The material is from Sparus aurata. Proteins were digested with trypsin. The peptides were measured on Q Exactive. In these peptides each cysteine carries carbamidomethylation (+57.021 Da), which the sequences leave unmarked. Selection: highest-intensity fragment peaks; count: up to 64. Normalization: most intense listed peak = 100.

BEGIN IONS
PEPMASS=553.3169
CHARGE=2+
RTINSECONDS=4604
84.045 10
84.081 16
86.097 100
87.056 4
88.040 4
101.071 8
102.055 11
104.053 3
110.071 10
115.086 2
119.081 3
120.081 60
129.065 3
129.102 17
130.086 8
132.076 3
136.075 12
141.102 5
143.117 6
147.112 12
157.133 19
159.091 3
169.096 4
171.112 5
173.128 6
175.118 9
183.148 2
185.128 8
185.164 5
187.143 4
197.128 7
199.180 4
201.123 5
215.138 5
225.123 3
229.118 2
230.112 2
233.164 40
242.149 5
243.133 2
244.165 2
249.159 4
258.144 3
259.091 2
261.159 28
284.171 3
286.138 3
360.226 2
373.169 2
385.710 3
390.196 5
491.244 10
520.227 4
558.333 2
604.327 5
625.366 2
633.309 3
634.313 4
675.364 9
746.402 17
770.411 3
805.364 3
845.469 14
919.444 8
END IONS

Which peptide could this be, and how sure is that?
FLVAAITNEK - secure

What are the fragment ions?
84.045 = immonium E-H2O, 84.081 = immonium K-NH3, 86.097 = immonium L/I, 87.056 = immonium N, 102.055 = immonium E, 120.081 = immonium F, 129.102 = y1-H2O, 130.086 = y1-NH3, 143.117 = int(VA-CO), 147.112 = y1, 157.133 = int(AI-CO), 171.112 = int(VA), 185.128 = int(AI), 187.143 = int(IT-CO), 197.128 = int(IT-H2O), 215.138 = int(IT), 233.164 = a2, 242.149 = int(VAA), 258.144 = y2-H2O, 261.159 = b2, 360.226 = b3, 373.169 = y3-NH3, 390.196 = y3, 491.244 = y4, 604.327 = y5, 675.364 = y6, 746.402 = y7, 845.469 = y8